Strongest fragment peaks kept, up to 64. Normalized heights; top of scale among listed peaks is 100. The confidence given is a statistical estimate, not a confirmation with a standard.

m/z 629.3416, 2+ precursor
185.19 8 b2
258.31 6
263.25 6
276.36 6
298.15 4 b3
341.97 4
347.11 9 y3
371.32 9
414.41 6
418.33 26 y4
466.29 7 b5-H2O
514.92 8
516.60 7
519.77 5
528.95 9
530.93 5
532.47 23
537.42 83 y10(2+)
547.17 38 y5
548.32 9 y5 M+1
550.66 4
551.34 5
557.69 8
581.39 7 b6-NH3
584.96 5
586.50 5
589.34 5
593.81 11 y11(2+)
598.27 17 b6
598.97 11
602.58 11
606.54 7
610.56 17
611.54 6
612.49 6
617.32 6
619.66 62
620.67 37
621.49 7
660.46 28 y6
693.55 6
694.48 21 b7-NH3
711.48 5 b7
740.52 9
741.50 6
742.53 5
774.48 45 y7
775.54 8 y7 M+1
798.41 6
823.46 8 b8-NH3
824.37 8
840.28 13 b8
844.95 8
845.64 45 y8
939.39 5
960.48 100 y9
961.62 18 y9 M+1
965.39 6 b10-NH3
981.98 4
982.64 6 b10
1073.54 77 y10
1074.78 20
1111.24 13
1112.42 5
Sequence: ALLDANIEAAEK
Match probability: 99%
Molecular formula: C54H92N14O20
Monoisotopic mass: 1256.6612 Da
Precursor mass error: +5.9 ppm
Intensity explained: 60%
Backbone bonds with an ion: 10 of 11

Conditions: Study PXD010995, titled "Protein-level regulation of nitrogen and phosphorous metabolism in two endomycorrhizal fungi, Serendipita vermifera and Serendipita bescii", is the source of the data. Origin (species): Serendipita vermifera MAFF 305830. The sample: method: 2D LC-MS/MS, LTQ Orbitrap. The protease used was trypsin. Fragment m/z values are accurate only to about 0.5.